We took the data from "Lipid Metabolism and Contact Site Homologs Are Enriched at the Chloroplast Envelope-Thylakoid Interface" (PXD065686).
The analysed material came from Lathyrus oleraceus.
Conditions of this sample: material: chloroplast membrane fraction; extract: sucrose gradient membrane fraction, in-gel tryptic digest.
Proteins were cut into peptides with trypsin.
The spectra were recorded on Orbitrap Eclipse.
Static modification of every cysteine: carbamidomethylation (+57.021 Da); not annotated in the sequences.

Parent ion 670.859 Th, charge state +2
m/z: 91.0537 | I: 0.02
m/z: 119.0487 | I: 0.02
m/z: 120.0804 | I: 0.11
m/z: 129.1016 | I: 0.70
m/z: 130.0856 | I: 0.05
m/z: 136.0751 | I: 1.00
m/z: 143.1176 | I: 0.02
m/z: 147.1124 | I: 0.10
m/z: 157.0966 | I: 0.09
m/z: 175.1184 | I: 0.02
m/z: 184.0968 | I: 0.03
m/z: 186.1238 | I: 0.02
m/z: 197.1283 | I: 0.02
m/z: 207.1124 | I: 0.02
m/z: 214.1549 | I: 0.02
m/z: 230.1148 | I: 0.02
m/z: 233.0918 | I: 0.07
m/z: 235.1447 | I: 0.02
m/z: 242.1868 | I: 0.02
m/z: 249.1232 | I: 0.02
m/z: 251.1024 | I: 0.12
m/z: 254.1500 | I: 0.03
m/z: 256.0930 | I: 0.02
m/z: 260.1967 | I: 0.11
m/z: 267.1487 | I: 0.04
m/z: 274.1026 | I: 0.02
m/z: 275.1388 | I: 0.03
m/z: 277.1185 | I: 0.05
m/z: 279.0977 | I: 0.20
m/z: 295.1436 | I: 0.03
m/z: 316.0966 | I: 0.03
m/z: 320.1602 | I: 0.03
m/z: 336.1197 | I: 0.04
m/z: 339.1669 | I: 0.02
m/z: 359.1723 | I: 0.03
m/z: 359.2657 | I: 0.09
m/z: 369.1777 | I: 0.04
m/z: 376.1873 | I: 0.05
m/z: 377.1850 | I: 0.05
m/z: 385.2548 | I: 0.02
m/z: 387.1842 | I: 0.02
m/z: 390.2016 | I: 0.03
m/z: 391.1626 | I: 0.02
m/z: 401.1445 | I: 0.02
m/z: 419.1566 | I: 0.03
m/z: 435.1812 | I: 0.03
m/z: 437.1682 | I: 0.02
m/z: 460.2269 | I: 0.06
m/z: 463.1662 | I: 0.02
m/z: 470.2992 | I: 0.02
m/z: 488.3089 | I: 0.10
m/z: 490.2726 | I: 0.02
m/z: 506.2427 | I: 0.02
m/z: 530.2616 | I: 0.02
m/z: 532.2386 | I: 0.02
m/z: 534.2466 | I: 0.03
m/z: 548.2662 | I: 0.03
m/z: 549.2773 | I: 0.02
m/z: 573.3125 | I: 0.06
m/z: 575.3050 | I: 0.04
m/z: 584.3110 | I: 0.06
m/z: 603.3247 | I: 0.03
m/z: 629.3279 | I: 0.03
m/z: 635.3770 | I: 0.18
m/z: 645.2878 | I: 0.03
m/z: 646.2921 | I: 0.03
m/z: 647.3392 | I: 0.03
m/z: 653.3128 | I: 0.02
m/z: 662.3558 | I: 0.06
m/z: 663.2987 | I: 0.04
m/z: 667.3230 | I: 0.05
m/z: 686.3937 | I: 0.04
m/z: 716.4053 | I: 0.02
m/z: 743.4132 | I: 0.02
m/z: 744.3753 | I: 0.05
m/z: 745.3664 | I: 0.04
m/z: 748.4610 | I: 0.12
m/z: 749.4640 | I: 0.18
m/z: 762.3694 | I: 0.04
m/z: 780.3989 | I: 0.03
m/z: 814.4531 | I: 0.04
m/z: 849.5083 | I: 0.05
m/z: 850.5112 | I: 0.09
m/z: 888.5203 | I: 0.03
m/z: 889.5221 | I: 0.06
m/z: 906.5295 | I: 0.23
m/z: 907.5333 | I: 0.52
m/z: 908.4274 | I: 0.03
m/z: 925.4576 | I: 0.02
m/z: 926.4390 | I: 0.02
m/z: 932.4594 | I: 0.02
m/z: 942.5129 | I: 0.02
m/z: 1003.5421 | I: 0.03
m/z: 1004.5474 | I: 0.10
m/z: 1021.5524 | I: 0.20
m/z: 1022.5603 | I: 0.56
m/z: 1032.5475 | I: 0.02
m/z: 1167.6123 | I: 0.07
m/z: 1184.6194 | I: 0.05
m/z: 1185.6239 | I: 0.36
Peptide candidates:
- GVYDGTLFEVLK, 0.99
Monoisotopic mass: 1339.7024 Da
Intensity explained: 51%
Bond coverage: 10 of 11
From protein: Peroxygenase 4 (KIW84_061259, A0A9D4W514)
Organism: Pisum sativum
Residues whose order the peaks leave open: G1-V2
Peak labels: Imm-F 120.0804, a2 129.1016, y1-NH3 130.0856, Imm-Y 136.0751, y1 147.1124, b2 157.0966, y2-H2O 242.1868, FE-CO internal 249.1232, YD-CO internal 251.1024, DGT-H2O internal 256.0930, y2 260.1967, DGT internal 274.1026, FE internal 277.1185, YD internal 279.0977, b3 320.1602, YDG internal 336.1197, y3 359.2657, FEV internal 376.1873, DGTL internal 387.1842, LFE internal 390.2016, YDGT internal 437.1682, y4-H2O 470.2992, y4 488.3089, y5 635.3770, y6 748.4610, y7 849.5083, y8-H2O 888.5203, y8 906.5295, y9-H2O 1003.5421, y9 1021.5524, y10 1184.6194